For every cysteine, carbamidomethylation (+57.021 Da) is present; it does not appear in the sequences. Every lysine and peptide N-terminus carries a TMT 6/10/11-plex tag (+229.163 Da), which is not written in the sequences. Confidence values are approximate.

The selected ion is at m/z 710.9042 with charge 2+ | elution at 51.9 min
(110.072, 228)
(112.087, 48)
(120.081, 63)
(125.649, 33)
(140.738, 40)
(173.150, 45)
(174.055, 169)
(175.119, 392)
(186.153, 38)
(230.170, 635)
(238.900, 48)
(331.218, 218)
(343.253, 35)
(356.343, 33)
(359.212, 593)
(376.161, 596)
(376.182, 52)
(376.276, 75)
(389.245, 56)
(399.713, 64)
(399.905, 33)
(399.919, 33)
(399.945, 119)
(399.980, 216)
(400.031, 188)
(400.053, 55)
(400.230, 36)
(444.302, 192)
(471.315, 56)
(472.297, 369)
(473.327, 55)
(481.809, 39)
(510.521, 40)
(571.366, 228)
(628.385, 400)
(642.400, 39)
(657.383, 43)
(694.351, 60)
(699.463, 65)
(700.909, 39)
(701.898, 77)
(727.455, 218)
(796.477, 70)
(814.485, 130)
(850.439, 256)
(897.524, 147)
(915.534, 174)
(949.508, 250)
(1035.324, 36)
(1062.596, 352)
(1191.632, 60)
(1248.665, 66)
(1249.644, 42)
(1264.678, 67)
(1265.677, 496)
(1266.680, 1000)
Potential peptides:
1. EIVGVSTIW[+31.9898]R, 90%
Elemental formula: C61[13C]4H106N15[15N]O19 | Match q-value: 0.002 | From protein: Acyl-CoA thioesterase 9 (Acot9, F7ETS0) | Protein's organism: Rattus norvegicus | Observed mass: 1419.794 Da
Annotation: Imm-R-NH3 at 112.09, y1 at 175.12, intact tag at 230.17, a1 at 331.22, b1 at 359.21, y2-NH3 at 376.16, a2 at 444.30, b2 at 472.30, b3 at 571.37, b4 at 628.39, y5 at 694.35, a5 at 699.46, precursor-H2O++ at 701.90, b5 at 727.46, b6-H2O at 796.48, b6 at 814.49, y7 at 850.44, b7-H2O at 897.52, b7 at 915.53, y8 at 949.51, y9 at 1062.60

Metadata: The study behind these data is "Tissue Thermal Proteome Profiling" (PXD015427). The sample was taken from Rattus norvegicus. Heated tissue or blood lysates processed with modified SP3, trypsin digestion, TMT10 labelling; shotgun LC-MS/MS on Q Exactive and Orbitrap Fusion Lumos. Protease: trypsin. Fragmentation = HCD.